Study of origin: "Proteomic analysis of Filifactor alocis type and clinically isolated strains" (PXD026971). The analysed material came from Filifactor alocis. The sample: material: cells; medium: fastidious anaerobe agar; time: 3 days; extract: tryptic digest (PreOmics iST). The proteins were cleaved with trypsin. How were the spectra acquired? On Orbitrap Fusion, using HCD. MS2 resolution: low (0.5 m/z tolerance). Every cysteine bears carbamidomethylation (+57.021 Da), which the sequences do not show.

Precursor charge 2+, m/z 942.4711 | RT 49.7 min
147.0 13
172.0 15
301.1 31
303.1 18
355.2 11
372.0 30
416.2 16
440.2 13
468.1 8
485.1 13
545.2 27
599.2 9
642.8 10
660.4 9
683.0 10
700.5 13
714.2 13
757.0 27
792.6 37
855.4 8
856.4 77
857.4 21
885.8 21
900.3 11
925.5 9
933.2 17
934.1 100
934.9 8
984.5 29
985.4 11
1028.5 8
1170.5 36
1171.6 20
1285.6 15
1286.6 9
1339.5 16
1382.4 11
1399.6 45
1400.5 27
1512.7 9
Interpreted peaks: y1 147.0 | b2 172.0 | b3 301.1 | y3 303.1 | b4 372.0 | y4 416.2 | b5-NH3 468.1 | b5 485.1 | y5 545.2 | b6 599.2 | y6 660.4 | y13^2 700.5 | b7 714.2 | y14^2 757.0 | y15^2 792.6 | y8 856.4 | y8 isotope 857.4 | b9 900.3 | precursor-H2O^2 933.2 | y9 984.5 | y9 isotope 985.4 | b10 1028.5 | y11 1170.5 | y11 isotope 1171.6 | y12 1285.6 | y12 isotope 1286.6 | b13 1339.5 | y13 1399.6 | y13 isotope 1400.5 | y14 1512.7
Putative IDs:
  NGEAINN[+0.9840]GEKPVDELGVK, probability 98%
Monoisotopic mass: 1882.9272 Da
Share of listed intensity explained: 76%
Bonds covered: 13 of 17
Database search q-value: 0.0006
Species: Filifactor alocis
Measured neutral mass: 1882.928 Da
Stretches of unproven order: N1-G2, G8-E9, P11-V12, G16-V17